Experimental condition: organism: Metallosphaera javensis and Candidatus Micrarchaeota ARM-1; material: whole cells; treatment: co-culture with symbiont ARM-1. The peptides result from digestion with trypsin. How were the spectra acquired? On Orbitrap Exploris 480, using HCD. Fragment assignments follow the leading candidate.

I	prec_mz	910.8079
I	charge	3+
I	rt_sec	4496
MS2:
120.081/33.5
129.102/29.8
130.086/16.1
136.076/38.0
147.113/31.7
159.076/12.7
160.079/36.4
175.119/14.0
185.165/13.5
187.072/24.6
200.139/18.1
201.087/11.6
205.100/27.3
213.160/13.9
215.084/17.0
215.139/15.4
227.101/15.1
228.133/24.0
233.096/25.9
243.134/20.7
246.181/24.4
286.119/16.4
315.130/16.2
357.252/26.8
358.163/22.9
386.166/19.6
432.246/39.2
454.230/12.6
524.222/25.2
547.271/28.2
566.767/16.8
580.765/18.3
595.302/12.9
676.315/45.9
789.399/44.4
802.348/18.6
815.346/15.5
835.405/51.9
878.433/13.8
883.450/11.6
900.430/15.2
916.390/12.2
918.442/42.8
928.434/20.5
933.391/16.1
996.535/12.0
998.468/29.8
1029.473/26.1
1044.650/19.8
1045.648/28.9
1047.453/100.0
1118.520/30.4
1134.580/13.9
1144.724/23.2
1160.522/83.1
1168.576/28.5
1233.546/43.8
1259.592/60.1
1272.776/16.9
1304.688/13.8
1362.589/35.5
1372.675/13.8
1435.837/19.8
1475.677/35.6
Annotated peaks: y1 (175.119), y8 (835.405), y9 (998.468), y11 (1168.576), b9 (883.450), b10 (996.535), y10-H2O 2+ (547.271), immonium Y (136.076)
Peptide call: IAAEEAQLGLPEINLGIYPGYGGTQR (0.60)
Precursor neutral mass: 2729.402 Da